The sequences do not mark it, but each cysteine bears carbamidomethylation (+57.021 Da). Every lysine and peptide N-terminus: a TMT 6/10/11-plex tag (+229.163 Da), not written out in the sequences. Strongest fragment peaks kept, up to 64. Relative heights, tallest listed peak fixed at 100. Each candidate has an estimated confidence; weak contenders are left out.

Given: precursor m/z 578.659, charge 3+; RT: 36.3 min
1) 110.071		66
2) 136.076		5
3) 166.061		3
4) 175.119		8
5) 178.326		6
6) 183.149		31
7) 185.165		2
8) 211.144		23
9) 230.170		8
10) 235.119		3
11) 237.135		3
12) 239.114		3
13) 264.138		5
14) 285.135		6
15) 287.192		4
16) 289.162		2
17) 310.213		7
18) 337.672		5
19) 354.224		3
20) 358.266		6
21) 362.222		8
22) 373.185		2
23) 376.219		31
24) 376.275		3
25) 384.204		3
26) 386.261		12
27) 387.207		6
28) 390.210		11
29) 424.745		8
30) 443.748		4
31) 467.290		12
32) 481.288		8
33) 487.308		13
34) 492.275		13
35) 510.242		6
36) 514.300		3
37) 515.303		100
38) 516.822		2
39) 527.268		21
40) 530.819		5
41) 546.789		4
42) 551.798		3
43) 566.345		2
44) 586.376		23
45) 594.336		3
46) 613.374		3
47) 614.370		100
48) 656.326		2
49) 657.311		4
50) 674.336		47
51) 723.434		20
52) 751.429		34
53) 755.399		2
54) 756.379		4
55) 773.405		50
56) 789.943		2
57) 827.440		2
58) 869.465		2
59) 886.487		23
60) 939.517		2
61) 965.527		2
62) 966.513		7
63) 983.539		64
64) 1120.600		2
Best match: GVEVHPLVFHTNR
How sure: 0.99
Elemental formula: C76[13C]4H125N22[15N]O20
Calculated monoisotopic mass: 1732.9576 Da
Matched intensity: 93%
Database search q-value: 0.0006
Protein match: GTP-binding nuclear protein Ran (RAN, P62826)
Neutral mass: 1732.955 Da
Cleavage: one end was not made by the enzyme
Ion assignments: 614.370: b4; 515.303: b3; 110.071: H immonium; 983.539: y8; 773.405: y6; 674.336: y5; 751.429: b5; 183.149: internal PL-CO; 376.219: b5++; 586.376: a4; 211.144: internal PL; 886.487: y7; 527.268: y4; 723.434: a5; 492.275: y8++; 487.308: a3; 386.261: b2; 390.210: y3; 424.745: b6++; 175.119: y1; 230.170: whole tag; 481.288: b7++; 310.213: internal PLV; 966.513: y8-NH3; 358.266: a2; 387.207: y6++; 285.135: internal FH; 510.242: y4-NH3; 264.138: y4++; 337.672: y5++; 530.819: b8++; 756.379: y6-NH3; 443.748: y7++; 657.311: y5-NH3; 287.192: b1; 551.798: y9-H2O++; 594.336: internal PLVFH; 237.135: internal VH; 235.119: internal HP; 384.204: internal VFH; 239.114: internal HT; 869.465: y7-NH3; 965.527: y8-H2O; 289.162: y2; 656.326: y5-H2O; 373.185: y3-NH3; 1120.600: y9; 755.399: y6-H2O

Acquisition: Organism of origin: Homo sapiens. Sample conditions: material: cultured cells. Digestion enzyme: trypsin. Instrument: Orbitrap Fusion Lumos (fragmentation by HCD).